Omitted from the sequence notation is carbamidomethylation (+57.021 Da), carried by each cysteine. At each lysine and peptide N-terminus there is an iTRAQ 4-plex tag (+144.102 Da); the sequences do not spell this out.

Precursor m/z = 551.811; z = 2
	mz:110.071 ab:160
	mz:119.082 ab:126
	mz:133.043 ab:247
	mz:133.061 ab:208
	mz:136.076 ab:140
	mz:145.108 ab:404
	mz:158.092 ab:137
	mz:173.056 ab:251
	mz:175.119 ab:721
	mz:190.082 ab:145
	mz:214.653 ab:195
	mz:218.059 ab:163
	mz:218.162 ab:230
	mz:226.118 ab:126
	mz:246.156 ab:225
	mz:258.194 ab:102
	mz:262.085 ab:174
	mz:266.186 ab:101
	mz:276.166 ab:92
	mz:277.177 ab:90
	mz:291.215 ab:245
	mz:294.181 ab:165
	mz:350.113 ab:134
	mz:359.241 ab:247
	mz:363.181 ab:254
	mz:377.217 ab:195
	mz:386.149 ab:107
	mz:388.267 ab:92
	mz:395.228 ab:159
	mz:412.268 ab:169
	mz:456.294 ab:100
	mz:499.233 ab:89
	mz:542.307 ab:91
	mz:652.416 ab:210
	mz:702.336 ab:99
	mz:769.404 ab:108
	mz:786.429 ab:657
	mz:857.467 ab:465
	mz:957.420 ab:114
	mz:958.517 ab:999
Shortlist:
1. TAPQCLLR	almost certain, 99%
PTMs: only the fixed ones
Calculated mass: 1101.6086 Da
Matched intensity: 41%
Bond coverage: 5 of 7
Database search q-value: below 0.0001
Protein match: Ubiquitin-conjugating enzyme E2 Z (Ube2z, Q3UE37)
Assignments: immonium C(cam) (133.043), whole tag (145.108), y1-NH3 (158.092), y1 (175.119), a1 (218.162), b1 (246.156), internal PQC (386.149), internal PQCL (499.233), b4 (542.307), b5 (702.336), y6-NH3 (769.404), y6 (786.429), y7 (857.467)

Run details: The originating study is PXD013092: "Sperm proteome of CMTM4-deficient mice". Sample organism: Mus musculus. The sample: material: sperm; itraq mix: Cmtm4 knockout and wild type. enzyme=trypsin. The mass spectrometer used for acquisition was Q Exactive.